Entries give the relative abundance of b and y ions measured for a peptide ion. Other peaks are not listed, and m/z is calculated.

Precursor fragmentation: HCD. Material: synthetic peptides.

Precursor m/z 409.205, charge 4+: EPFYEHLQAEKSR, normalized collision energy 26
175.12:0.020 "y(1)"
195.63:0.010 "y(3)++"
262.15:0.050 "y(2)"
295.67:0.020 "y(5)++"
323.51:0.140 "y(8)+++"
359.70:0.030 "y(6)++"
366.53:0.110 "y(9)+++"
390.25:0.070 "y(3)"
416.24:0.120 "y(7)++"
420.88:1.000 "y(10)+++"
458.22:0.020 "b(11)+++"
469.91:0.610 "y(11)+++"
484.77:0.350 "y(8)++"
502.26:0.050 "y(12)+++"
519.29:0.040 "y(4)"
549.29:0.270 "y(9)++"
590.33:0.060 "y(5)"
630.82:0.170 "y(10)++"
704.35:0.020 "y(11)++"
718.38:0.030 "y(6)"
831.47:0.020 "y(7)"

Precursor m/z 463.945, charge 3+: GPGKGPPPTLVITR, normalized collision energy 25
155.08:0.140 "b(2)"
175.12:0.060 "y(1)"
212.10:0.030 "b(3)"
244.66:0.070 "y(4)++"
247.64:0.190 "b(6)++"
276.17:0.150 "y(2)"
296.17:0.730 "b(7)++"
301.21:0.050 "y(5)++"
340.20:0.130 "b(4)"
344.69:0.260 "b(8)++"
389.25:0.720 "y(3)"
395.22:0.210 "b(9)++"
397.22:0.060 "b(5)"
400.26:0.030 "y(7)++"
448.78:0.070 "y(8)++"
451.76:0.150 "b(10)++"
488.32:1.000 "y(4)"
494.27:0.250 "b(6)"
497.31:0.040 "y(9)++"
501.29:0.060 "b(11)++"
525.82:0.020 "y(10)++"
591.32:0.110 "b(7)"
601.40:0.500 "y(5)"
618.38:0.180 "y(12)++"
702.45:0.360 "y(6)"
789.43:0.220 "b(9)"
799.50:0.350 "y(7)"
896.56:0.030 "y(8)"
902.51:0.150 "b(10)"

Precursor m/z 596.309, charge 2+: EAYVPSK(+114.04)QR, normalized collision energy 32
175.12:0.010 "y(1)"
201.09:0.120 "b(2)"
364.15:0.190 "b(3)"
365.20:0.160 "y(5)++"
414.74:0.020 "y(6)++"
463.22:0.010 "b(4)"
545.32:0.010 "y(3)"
632.35:0.040 "y(4)"
729.40:1.000 "y(5)"
828.47:0.100 "y(6)"
991.53:0.040 "y(7)"

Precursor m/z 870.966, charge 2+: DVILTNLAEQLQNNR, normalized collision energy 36
175.12:0.160 "y(1)"
215.10:1.000 "b(2)"
289.16:0.130 "y(2)"
328.19:0.700 "b(3)"
403.20:0.230 "y(3)"
441.27:0.100 "b(4)"
531.26:0.300 "y(4)"
542.32:0.040 "b(5)"
543.29:0.010 "y(9)++"
644.35:0.260 "y(5)"
656.36:0.030 "b(6)"
769.45:0.050 "b(7)"
772.41:0.360 "y(6)"
901.45:0.440 "y(7)"
972.49:0.830 "y(8)"
1085.57:0.260 "y(9)"
1199.61:0.370 "y(10)"
1300.66:0.510 "y(11)"
1413.74:0.210 "y(12)"
1526.83:0.020 "y(13)"

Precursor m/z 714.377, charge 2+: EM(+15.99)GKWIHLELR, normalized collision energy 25
175.12:0.241 "y(1)"
277.09:0.172 "b(2)"
288.20:0.621 "y(2)"
334.11:0.034 "b(3)"
417.25:0.207 "y(3)"
462.20:0.069 "b(4)"
530.33:0.310 "y(4)"
547.83:0.138 "y(8)++"
576.34:0.379 "y(9)++"
648.28:0.138 "b(5)"
649.86:0.448 "y(10)++"
667.39:0.862 "y(5)"
761.37:0.172 "b(6)"
780.47:0.655 "y(6)"
898.42:0.103 "b(7)"
966.55:1.000 "y(7)"
1011.51:0.069 "b(8)"
1140.55:0.241 "b(9)"
1151.67:0.310 "y(9)"
1253.63:0.103 "b(10)"

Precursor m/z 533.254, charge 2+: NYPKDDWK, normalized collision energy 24
147.11:0.060 "y(1)"
278.11:0.230 "b(2)"
333.19:0.600 "y(2)"
375.17:0.020 "b(3)"
394.70:0.210 "y(6)++"
448.22:0.040 "y(3)"
476.23:0.090 "y(7)++"
563.25:0.020 "y(4)"
618.29:0.030 "b(5)"
691.34:0.030 "y(5)"
733.32:0.450 "b(6)"
788.39:1.000 "y(6)"
919.39:0.030 "b(7)"